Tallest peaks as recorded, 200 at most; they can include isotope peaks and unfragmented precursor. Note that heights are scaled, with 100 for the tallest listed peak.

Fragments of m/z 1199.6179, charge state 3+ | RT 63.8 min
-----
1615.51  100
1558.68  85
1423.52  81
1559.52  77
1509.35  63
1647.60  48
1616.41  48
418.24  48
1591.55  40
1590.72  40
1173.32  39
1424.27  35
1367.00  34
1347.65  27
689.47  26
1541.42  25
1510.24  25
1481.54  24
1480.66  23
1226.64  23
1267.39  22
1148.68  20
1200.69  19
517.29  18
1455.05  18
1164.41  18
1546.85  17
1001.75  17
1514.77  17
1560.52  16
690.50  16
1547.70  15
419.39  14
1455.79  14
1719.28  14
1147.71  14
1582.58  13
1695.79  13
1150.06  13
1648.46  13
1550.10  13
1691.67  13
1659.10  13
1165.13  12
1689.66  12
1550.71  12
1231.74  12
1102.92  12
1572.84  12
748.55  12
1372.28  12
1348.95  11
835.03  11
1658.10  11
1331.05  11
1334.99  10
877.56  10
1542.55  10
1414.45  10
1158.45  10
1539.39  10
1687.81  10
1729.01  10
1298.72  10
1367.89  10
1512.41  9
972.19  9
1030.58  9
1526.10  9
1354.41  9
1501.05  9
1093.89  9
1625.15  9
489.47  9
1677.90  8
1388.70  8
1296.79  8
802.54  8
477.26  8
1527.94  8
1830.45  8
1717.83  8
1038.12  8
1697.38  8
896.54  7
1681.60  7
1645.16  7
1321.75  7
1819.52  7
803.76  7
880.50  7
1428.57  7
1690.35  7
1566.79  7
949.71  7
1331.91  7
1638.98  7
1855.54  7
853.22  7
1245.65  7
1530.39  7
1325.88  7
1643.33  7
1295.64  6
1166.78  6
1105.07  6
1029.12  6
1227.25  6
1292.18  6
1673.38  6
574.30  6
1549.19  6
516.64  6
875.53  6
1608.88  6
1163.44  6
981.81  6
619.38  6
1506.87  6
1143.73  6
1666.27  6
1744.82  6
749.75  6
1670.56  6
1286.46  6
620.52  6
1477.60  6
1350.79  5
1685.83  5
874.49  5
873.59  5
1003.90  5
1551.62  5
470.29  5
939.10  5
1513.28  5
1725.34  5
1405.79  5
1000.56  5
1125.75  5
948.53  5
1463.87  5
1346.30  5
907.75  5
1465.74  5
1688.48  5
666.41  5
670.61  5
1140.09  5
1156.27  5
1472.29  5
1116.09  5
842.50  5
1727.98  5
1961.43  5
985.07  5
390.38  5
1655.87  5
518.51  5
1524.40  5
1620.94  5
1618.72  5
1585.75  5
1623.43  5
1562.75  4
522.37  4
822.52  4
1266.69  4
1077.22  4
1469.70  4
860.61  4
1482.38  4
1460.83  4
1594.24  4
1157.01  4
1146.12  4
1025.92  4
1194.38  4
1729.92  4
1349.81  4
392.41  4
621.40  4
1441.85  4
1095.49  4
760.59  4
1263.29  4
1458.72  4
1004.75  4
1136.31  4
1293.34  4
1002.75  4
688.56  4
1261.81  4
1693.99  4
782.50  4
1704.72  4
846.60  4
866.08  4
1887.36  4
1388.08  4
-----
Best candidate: [iTRAQ8plex]-IVGDLAQFM[Oxidation]VQNGLSRAEAEAQAEELSFPR (prob. 0.90)
Modified residues: an iTRAQ 8-plex tag on the N-terminus and oxidation on M9
Calculated monoisotopic mass: 3595.8248 Da
Precursor error: +2.0 ppm
Explained intensity: 14%
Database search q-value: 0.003
Source protein: Pyruvate carboxylase, mitochondrial (Pc, P52873)
Position in protein: 913-942
Observed mass: 3595.832 Da
Residues whose order the peaks leave open: V10-G13, L14-E18, A19-E20, A21-Q22, L26-R30
Fragment matches:
- 619.38: y5+
- 748.55: y6+
- 877.56: y7+
- 948.53: y8+
- 1147.71: y10+
- 1347.65: y12+
- 1298.72: y23++
- 1455.05: y26++
- 1512.41: y27++
- 1590.72: y29++
- 418.24: b1+
- 517.29: b2+
- 689.47: b4+
- 802.54: b5+
- 873.59: b6+
- 1001.75: b7+
- 1148.68: b8+
- 1295.64: b9+
- 1693.99: b13+
- 749.75: y6+ isotope
- 1002.75: b7+ isotope

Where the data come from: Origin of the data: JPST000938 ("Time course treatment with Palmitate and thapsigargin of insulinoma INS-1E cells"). Sample: Rattus rattus. Sample details: material: INS-1E insulinoma cells; strain: INS-1E. Enzymatic digestion was performed using trypsin. Instrument: LTQ Orbitrap Velos (fragmentation by CID). Fragment masses are of low resolution, good to about 0.5 m/z.